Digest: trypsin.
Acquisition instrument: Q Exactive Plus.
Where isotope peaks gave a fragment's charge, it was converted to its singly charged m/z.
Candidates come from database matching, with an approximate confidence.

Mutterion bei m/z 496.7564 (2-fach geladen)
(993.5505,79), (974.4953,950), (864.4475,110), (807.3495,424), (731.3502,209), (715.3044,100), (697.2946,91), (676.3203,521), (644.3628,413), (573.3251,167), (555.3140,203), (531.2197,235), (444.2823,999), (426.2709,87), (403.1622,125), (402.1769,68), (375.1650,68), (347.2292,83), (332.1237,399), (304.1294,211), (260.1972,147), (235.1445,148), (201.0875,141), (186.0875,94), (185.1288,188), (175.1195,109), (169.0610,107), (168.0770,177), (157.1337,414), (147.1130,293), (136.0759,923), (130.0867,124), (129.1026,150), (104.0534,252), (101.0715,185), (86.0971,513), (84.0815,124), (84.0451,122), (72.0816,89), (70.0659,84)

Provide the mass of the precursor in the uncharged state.
991.498 Da, where the mass equals 2 times (m/z − 1.00728).

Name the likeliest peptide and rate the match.
#1 QGYAEPSLK - very strong, 99%

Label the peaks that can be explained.
ion	m/z
y(1)	147.1130
y(2)	260.1972
y(3)	347.2292
y(4)	444.2823
y(5)	573.3251
y(6)	644.3628
y(8)	864.4475
b(2)	186.0875
y(1)-H2O	129.1026
y(1)-NH3	130.0867
y(4)-H2O	426.2709
y(5)-H2O	555.3140
b(2)-H2O	168.0770
b(2)-NH3	169.0610
b(3)-NH3	332.1237
b(4)-H2O	402.1769
b(4)-NH3	403.1622
b(5)-H2O	531.2197
b(7)-H2O	715.3044
a(1)	101.0715
AE internal	201.0875
immonium P	70.0659
immonium E-H2O	84.0451
immonium K-NH3	84.0815
immonium L/I	86.0971
immonium Y	136.0759

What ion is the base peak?
The peak at m/z 444.2823 is y(4): the last 4 residues (PSLK), charge 1+.

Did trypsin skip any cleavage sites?
None present.

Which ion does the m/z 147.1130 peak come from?
m/z 147.1130 is labelled y(1), which refers to the last residue (K), charge 1+.

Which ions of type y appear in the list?
y1, y2, y3, y4, y5, y6 and y8.